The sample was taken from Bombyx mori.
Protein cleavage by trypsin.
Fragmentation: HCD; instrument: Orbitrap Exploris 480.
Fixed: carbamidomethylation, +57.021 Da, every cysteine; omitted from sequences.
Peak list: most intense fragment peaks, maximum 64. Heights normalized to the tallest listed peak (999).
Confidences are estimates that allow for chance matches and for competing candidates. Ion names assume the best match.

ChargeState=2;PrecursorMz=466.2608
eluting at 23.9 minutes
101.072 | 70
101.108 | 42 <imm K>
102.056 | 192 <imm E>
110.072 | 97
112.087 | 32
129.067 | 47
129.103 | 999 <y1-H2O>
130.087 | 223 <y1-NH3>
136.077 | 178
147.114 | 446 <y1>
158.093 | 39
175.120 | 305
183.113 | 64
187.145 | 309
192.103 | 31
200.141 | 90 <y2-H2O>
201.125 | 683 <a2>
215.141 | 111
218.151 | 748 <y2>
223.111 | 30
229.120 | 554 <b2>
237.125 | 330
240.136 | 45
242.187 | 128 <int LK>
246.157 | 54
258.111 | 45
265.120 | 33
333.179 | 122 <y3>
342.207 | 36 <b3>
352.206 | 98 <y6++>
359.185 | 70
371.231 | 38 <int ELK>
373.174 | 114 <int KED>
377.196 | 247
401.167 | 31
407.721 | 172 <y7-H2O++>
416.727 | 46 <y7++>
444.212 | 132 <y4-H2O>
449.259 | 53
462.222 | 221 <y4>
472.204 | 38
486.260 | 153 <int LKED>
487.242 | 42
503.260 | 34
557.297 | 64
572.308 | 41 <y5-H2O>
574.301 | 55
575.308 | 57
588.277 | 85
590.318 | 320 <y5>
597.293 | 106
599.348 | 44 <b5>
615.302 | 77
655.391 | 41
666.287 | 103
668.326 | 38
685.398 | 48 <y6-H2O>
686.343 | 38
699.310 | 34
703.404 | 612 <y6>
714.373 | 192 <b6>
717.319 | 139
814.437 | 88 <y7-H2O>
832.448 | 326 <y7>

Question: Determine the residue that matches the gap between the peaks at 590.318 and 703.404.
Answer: The interval measures 113.086 and matches leucine or isoleucine (L/I), residue mass 113.084.

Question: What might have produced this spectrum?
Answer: VELKEDAK (confidence 99%)

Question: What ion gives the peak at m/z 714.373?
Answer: The ion at m/z 714.373 is b6, corresponding to the first 6 residues (VELKED), charge 1+.

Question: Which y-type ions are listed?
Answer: y1, y2, y3, y4, y5, y6 and y7.

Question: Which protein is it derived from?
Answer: Cellular retinaldehyde-binding protein (732889, Q1HQ95), residues 21 to 28.

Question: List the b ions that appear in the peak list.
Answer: b2, b3, b5 and b6.